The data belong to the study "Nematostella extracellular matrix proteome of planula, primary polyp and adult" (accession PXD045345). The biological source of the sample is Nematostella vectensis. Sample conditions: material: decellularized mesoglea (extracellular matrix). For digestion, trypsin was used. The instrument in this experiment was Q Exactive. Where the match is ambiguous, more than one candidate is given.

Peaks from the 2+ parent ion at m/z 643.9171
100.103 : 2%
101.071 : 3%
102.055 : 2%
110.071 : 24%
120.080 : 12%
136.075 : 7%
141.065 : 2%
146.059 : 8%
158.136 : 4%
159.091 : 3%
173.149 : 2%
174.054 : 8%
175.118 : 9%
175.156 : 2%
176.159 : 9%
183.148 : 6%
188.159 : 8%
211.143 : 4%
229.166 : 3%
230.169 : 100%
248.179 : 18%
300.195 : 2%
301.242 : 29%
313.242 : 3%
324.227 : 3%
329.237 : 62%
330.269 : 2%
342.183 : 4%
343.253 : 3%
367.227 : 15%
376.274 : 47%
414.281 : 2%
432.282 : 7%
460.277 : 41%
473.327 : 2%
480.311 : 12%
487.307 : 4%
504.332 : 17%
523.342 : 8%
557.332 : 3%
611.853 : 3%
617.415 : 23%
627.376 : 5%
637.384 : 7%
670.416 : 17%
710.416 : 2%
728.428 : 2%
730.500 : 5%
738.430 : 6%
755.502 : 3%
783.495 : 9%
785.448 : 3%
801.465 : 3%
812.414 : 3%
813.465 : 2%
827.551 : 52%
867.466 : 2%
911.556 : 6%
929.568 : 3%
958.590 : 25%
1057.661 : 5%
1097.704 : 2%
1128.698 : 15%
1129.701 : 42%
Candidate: (+229.16)-VMPILQK(+229.16)
Conf.: 99%
Molecular formula: C54[13C]8H109N11[15N]2O13S; Intensity explained: 63%; Taxon: Nematostella vectensis; Measured neutral mass: 1285.820 Da
Fragment matches:
100.103 : 2% <n/a>
101.071 : 3% <imm Q>
102.055 : 2% <n/a>
110.071 : 24% <n/a>
120.080 : 12% <n/a>
136.075 : 7% <n/a>
141.065 : 2% <n/a>
146.059 : 8% <n/a>
158.136 : 4% <n/a>
159.091 : 3% <n/a>
173.149 : 2% <n/a>
174.054 : 8% <n/a>
175.118 : 9% <n/a>
175.156 : 2% <n/a>
176.159 : 9% <n/a>
183.148 : 6% <internal PI-CO>
188.159 : 8% <n/a>
211.143 : 4% <internal PI>
229.166 : 3% <n/a>
230.169 : 100% <tag ion>
248.179 : 18% <n/a>
300.195 : 2% <n/a>
301.242 : 29% <a1>
313.242 : 3% <n/a>
324.227 : 3% <internal PIL>
329.237 : 62% <b1>
330.269 : 2% <n/a>
342.183 : 4% <internal MPI>
343.253 : 3% <n/a>
367.227 : 15% <n/a>
376.274 : 47% <y1>
414.281 : 2% <y5(2+)>
432.282 : 7% <a2>
460.277 : 41% <b2>
473.327 : 2% <n/a>
480.311 : 12% <n/a>
487.307 : 4% <y2-NH3>
504.332 : 17% <y2>
523.342 : 8% <n/a>
557.332 : 3% <b3>
611.853 : 3% <n/a>
617.415 : 23% <y3>
627.376 : 5% <n/a>
637.384 : 7% <n/a>
670.416 : 17% <b4>
710.416 : 2% <n/a>
728.428 : 2% <n/a>
730.500 : 5% <y4>
738.430 : 6% <n/a>
755.502 : 3% <a5>
783.495 : 9% <b5>
785.448 : 3% <n/a>
801.465 : 3% <n/a>
812.414 : 3% <n/a>
813.465 : 2% <n/a>
827.551 : 52% <y5>
867.466 : 2% <n/a>
911.556 : 6% <b6>
929.568 : 3% <n/a>
958.590 : 25% <y6>
1057.661 : 5% <n/a>
1097.704 : 2% <n/a>
1128.698 : 15% <n/a>
1129.701 : 42% <n/a>